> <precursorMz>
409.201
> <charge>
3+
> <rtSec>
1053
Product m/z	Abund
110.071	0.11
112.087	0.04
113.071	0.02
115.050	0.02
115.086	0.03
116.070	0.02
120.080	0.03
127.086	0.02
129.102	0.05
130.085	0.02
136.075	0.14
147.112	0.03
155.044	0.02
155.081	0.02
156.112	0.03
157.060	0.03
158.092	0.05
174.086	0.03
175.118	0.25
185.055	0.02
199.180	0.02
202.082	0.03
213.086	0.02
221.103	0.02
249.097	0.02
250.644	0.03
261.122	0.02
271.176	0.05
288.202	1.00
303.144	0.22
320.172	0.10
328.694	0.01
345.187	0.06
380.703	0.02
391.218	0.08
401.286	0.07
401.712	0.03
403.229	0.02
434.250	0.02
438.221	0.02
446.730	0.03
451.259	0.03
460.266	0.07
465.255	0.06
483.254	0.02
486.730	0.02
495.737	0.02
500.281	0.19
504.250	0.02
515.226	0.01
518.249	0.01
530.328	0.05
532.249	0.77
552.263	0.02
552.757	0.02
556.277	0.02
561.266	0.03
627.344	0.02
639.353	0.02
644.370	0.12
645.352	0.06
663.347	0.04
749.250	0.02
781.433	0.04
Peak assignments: 175.12 [y1 +R], 288.20 [y2 +L], 401.29 [y3 +L], 530.33 [y4 +E], 644.37 [y5 +N], 781.43 [y6 +H], 391.22 [y6^2+], 556.28 [y9^2+ +SNE], 202.08 [b2 +NS], 158.09 [y1-17], 271.18 [y2-17], 627.34 [y5-17], 446.73 [y7-18^2+], 504.25 [y8-17^2+], 185.06 [b2-17], 174.09 [a2], 110.07 [imm. H], 112.09 [imm. R-17]
Interpretation: NSNEHNELLR
Probability correct: 99%
Other possibilities: none found
Modified residues: none; Molecular formula: C49H80N18O19; Explained intensity: 44%; Bonds covered: 8 of 9; Residues the ladder does not order: N3-E4

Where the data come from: For digestion, trypsin was used. How were the spectra acquired? On Orbitrap Exploris 480, using HCD.